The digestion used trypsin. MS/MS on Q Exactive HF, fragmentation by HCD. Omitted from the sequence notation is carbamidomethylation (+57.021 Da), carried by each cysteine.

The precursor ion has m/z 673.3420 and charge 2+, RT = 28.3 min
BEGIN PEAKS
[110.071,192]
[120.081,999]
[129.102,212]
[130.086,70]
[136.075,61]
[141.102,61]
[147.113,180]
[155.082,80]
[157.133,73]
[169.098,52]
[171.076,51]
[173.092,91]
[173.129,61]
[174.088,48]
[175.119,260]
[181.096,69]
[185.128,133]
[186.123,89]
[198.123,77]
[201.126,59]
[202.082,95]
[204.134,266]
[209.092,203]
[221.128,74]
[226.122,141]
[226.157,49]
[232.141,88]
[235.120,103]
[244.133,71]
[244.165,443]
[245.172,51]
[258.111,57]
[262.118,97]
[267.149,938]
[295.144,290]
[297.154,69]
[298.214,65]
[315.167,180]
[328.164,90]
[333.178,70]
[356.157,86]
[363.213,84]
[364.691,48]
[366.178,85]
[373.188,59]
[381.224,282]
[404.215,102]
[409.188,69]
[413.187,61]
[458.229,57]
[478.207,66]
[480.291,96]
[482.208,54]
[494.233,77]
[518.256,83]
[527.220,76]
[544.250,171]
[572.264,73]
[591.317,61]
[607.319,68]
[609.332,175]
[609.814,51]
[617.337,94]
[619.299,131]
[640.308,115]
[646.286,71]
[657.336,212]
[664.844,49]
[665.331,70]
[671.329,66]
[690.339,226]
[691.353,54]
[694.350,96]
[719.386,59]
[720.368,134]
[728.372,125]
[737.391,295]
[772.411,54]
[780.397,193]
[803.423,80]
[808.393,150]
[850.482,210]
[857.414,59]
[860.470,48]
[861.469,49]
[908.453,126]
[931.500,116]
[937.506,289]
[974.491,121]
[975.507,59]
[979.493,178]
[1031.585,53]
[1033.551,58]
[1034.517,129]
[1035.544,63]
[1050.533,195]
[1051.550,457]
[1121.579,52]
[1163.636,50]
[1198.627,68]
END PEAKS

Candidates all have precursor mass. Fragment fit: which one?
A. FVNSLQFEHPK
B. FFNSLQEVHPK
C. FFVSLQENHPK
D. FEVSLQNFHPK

Candidate B. Ion matches (b and y): 5 for A, 12 for B, 6 for C and 4 for D.

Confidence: 90%
Peak labels: {"H immonium": 110.07, "F immonium": 120.08, "y1-H2O": 129.10, "y1-NH3": 130.09, "y1": 147.11, "int NS-CO": 174.09, "int NS": 202.08, "int HP": 235.12, "y2": 244.17, "int FN": 262.12, "a2": 267.15, "b2": 295.14, "int NSL-H2O": 297.15, "int NSL": 315.17, "y3-H2O": 363.21, "int EVH": 366.18, "y3": 381.22, "b3": 409.19, "b4-H2O": 478.21, "y4": 480.29, "int QEVH": 494.23, "y5-H2O": 591.32, "y5": 609.33, "p-NH3^2": 664.84, "y6-H2O": 719.39, "y6-NH3": 720.37, "y6": 737.39, "y7": 850.48, "y8": 937.51, "y9-H2O": 1033.55, "y9-NH3": 1034.52, "y9": 1051.55, "y10": 1198.63}